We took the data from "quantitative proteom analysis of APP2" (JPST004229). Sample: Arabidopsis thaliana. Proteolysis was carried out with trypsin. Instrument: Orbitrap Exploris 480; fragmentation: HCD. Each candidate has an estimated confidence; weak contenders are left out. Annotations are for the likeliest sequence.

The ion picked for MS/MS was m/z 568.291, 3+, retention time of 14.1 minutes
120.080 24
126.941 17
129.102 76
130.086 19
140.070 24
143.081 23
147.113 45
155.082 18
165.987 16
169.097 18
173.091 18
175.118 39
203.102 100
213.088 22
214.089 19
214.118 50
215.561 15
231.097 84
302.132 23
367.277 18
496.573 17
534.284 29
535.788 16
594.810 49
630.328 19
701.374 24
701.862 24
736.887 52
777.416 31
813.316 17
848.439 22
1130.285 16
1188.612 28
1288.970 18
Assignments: y1 +K = 147.113; y5 = 534.284; y8 +SGV = 777.416; y9 +A = 848.439; y12 +PDK = 1188.612; y12(2+) = 594.810; y13(2+) +A = 630.328; y15(2+) +AA = 701.374; y16(2+) +A = 736.887; b2 +TE = 231.097; b3 +A = 302.132; y1-H2O = 129.102; y1-NH3 = 130.086; b2-H2O = 213.088; a2 = 203.102; int(AA) = 143.081; int(AP) = 169.097; int(AAA) = 214.118
Top candidate: TEAAAAPDKASGVSTQAK
Match confidence: 90%
Monoisotopic mass: 1701.8533 Da | Bonds covered: 8 of 17 | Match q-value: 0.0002